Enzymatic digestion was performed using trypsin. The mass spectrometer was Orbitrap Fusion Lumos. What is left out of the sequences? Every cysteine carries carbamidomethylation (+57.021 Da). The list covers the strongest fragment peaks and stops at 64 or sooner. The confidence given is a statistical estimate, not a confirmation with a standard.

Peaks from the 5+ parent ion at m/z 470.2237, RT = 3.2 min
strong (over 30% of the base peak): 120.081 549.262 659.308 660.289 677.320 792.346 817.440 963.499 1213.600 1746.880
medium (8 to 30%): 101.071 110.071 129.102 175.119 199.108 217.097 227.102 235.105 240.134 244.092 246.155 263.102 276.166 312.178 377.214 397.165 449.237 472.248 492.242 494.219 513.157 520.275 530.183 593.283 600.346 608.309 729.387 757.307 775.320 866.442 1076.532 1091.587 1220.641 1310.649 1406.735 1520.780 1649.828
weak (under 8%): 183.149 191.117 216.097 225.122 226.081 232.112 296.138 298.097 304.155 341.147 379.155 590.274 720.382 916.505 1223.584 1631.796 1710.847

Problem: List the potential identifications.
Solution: NEDNGAPENSVEKPHEKPEAR
Estimated probability: 0.99
Alternative assignments: nothing close

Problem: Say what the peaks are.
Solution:
| m/z | ion |
|---|---|
| 175.119 | y1 |
| 246.155 | y2 |
| 472.248 | y4 |
| 600.346 | y5 |
| 729.387 | y6 |
| 866.442 | y7 |
| 963.499 | y8 |
| 1091.587 | y9 |
| 1220.641 | y10 |
| 1406.735 | y12 |
| 1520.780 | y13 |
| 1649.828 | y14 |
| 1746.880 | y15 |
| 244.092 | b2 |
| 530.183 | b5 |
| 1631.796 | y14-H2O |
| 226.081 | b2-H2O |
| 513.157 | b5-NH3 |
| 216.097 | a2 |
| 341.147 | internal PEN |
| 110.071 | immonium H |

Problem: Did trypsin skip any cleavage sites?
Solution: Zero missed sites.